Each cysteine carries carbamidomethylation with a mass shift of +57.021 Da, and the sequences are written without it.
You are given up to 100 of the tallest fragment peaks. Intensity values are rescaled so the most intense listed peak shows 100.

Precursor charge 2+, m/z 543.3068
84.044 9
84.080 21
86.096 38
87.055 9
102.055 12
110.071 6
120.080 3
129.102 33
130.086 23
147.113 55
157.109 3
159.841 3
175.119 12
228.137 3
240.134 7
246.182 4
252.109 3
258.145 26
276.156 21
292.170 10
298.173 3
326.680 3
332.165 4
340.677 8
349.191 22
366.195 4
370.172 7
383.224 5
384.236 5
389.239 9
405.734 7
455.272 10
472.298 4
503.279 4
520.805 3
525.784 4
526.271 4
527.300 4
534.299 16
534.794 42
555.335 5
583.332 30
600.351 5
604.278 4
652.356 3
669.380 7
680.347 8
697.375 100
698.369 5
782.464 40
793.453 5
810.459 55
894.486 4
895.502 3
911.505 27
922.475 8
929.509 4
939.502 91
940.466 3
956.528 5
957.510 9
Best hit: RLNAQNLEK
How sure: 99%
Molecular formula: C45H80N16O15; Theoretical neutral mass: 1084.5989 Da; Mass error: +0.1 ppm; Matched intensity: 85%; Bond coverage: 7 of 8; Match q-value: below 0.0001; Protein match: Uncharacterized protein (TGME49_314480, S8ER74); Protein positions: 784-792; Precursor neutral mass: 1084.599 Da; Order not fixed by the main ion series: L2-N3
Assignments:
- 147.11: y1
- 276.16: y2
- 389.24: y3
- 503.28: y4
- 929.51: y8
- 384.24: b3
- 455.27: b4
- 228.14: b4++
- 583.33: b5
- 292.17: b5++
- 697.38: b6
- 349.19: b6++
- 810.46: b7
- 405.73: b7++
- 939.50: b8
- 129.10: y1-H2O
- 130.09: y1-NH3
- 258.15: y2-H2O
- 680.35: b6-NH3
- 340.68: b6-NH3++
- 922.48: b8-NH3
- 555.34: a5
- 669.38: a6
- 782.46: a7
- 911.51: a8
- 534.30: precursor-H2O++
- 534.79: precursor-NH3++
- 84.04: E-H2O immonium
- 84.08: K-NH3 immonium
- 86.10: L/I immonium
- 87.06: N immonium
- 102.06: E immonium

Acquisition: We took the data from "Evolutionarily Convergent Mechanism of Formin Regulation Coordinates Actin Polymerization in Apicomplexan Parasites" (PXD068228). Source organism: Toxoplasma gondii ME49. Bead-bound proteins boiled in reducing buffer, partly separated on 12% Bis-Tris gel, Coomassie-stained, excised, reduced, alkylated, trypsin-digested in gel; 2 h C18 nanoLC on Orbitrap Eclipse, data-dependent HCD MS2. Experimental condition: strain: ME49; extract: in-gel tryptic digest. Protease: trypsin. MS used: Orbitrap Eclipse.